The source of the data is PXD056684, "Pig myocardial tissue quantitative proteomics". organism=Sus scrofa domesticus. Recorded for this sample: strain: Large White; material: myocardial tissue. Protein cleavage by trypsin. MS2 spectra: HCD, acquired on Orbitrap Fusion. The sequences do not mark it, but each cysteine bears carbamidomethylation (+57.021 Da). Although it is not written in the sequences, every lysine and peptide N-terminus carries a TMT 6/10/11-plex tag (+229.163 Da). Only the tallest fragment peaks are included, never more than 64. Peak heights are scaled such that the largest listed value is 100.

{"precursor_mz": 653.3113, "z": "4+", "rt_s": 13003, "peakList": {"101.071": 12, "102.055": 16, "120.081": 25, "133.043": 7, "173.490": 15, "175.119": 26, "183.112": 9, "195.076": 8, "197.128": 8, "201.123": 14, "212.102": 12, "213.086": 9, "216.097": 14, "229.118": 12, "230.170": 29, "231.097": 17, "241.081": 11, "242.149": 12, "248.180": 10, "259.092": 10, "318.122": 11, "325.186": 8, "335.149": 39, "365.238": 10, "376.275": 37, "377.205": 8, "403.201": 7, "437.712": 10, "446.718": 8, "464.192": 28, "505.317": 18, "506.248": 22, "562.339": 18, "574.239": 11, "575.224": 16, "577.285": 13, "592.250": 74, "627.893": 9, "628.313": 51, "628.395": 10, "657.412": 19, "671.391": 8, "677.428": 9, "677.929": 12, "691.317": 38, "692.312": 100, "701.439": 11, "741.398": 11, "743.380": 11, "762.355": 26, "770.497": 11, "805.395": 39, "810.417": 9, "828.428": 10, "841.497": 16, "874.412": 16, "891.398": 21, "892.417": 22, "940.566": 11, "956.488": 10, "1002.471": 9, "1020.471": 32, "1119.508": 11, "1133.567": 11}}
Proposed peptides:
* M[Oxidation]EADLSQLQTEVEEAVQECR [99%]
Mods: oxidation on M1 | Theoretical neutral mass: 2609.2152 Da | Intensity explained: 67% | Backbone bonds with an ion: 14 of 19 | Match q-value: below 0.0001 | Stretches of unproven order: S6-L8, Q9-E11, V12-E13
Peak identities: 101.071 is imm(Q), 102.055 is imm(E), 133.043 is imm(C(cam)), 175.119 is y1, 183.112 is LS-H2O internal, 201.123 is LS internal, 213.086 is TE-H2O internal, 216.097 is SQ internal, 229.118 is DL internal, 230.170 is tag ion, 231.097 is TE internal, 241.081 is EE-H2O internal, 242.149 is QL internal, 259.092 is EE internal, 318.122 is y2-NH3, 335.149 is y2, 377.205 is b1, 464.192 is y3, 506.248 is b2, 574.239 is y4-H2O, 575.224 is y4-NH3, 577.285 is b3, 592.250 is y4, 628.313 is b4-CH4SO, 691.317 is y5, 692.312 is b4, 741.398 is b5-CH4SO, 762.355 is y6, 805.395 is b5, 828.428 is b6-CH4SO, 874.412 is b6-H2O, 891.398 is y7, 956.488 is b7-CH4SO, 1002.471 is b7-H2O, 1119.508 is y9, 1133.567 is b8